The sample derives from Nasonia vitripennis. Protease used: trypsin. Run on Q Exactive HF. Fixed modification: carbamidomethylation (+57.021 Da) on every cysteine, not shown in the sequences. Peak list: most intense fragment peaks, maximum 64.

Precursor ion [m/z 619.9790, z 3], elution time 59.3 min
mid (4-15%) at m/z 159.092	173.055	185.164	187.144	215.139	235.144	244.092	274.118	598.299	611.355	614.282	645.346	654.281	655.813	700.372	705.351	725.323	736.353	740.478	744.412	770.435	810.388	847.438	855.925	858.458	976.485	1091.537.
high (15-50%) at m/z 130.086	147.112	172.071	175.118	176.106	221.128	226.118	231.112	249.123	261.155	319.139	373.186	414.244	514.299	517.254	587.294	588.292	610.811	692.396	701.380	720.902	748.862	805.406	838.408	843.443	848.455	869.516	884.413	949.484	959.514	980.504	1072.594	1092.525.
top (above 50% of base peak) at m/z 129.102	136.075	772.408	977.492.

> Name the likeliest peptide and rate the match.
* FTLSVDSQHAPFNPAAR - 0.99

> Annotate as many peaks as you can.
175.118 y1, 221.128 a2, 231.112 b2-H2O, 249.123 b2, 414.244 y4, 598.299 y11^2, 655.813 y12^2, 705.351 y13^2, 748.862 y14^2, 772.408 y7, 805.406 y15^2, 843.443 y8, 855.925 y16^2, 980.504 y9, 1091.537 y10-NH3
Looks chimeric with: GNFVGPTIITNVKPNMR [z=3] - 172.071 b2, 319.139 b3, 517.254 y4, 645.346 y5, 744.412 y6, 858.458 y7, 1072.594 y9